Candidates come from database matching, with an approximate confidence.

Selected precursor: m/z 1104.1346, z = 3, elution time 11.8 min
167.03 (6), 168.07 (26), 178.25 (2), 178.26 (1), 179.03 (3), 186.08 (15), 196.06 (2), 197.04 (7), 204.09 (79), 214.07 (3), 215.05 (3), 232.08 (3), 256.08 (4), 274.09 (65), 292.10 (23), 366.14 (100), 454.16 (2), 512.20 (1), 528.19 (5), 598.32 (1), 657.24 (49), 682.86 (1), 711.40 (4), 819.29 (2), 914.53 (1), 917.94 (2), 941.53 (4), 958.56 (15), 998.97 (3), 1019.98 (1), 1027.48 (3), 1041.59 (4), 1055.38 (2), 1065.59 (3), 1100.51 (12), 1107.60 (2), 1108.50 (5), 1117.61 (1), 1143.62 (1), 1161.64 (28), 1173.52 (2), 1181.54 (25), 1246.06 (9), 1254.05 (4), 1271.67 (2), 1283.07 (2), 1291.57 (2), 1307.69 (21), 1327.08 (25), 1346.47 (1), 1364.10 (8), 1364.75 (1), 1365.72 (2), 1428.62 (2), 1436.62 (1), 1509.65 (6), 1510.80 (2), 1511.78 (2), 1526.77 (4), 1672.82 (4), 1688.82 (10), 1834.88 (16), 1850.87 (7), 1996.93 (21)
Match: TPLTAN(+2350.83)ITK via the M+1 peak
Confidence in the match: good, 90%
Mods: an N-glycan of composition HexNAc4Hex5Fuc1NeuAc2 on N6
Theoretical neutral mass: 3308.3799 Da
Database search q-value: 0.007
Order not fixed by the main ion series: T1-N6, T8-K9
Fragment annotation: 168.07 HexNAc-2H2O, 186.08 HexNAc-H2O, 204.09 HexNAc, 274.09 NeuAc-H2O, 292.10 NeuAc, 366.14 HexHexNAc, 512.20 HexHexNAcFuc, 528.19 Hex2HexNAc, 598.32 b(6), 657.24 HexHexNAcNeuAc, 682.86 Y2 2+, 711.40 b(7), 958.56 Y0, 1161.64 Y1, 1307.69 Y1+Fuc, 1510.80 Y2+Fuc, 1526.77 Y3, 1688.82 Y4, 1850.87 Y5

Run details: The sample material stems from Homo sapiens. The digesting enzyme was trypsin. Run on Orbitrap Fusion Lumos, fragmented with HCD.